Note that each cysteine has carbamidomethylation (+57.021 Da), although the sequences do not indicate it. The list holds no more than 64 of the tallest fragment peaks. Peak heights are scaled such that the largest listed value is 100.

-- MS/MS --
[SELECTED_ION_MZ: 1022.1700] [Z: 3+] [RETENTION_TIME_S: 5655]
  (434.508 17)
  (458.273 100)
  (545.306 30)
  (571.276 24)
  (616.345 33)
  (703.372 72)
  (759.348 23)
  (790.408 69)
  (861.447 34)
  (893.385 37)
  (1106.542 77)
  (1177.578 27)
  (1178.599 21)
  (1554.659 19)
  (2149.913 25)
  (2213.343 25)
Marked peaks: y4 (458.273), y5 (545.306), y6 (616.345), y7 (703.372), y8 (790.408), y9 (861.447), y12 (1106.542), y13 (1177.578), b8 (759.348), internal PVTASD (571.276)
Leading candidate: TSPVTASDPAGPSYAAATLQASSAASSASPVSR with an M+1 precursor
How sure: 90%
Modifications: none
Chemical formula: C128H207N37O50
Monoisotopic mass: 3062.4793 Da
Source protein: DNA repair protein XRCC1 (XRCC1, P18887)
Organism: Homo sapiens
Neutral mass: 3063.488 Da (M+1 peak)
Stretches of unproven order: T1-D8, P9-Q20, S22-A24, P30-R33

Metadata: The sample was sourced from Homo sapiens. Experimental condition: material: cord blood-derived erythroid cells; method: label-free, Q Exactive. Peptides were generated by digestion with trypsin. The data were collected using HCD fragmentation.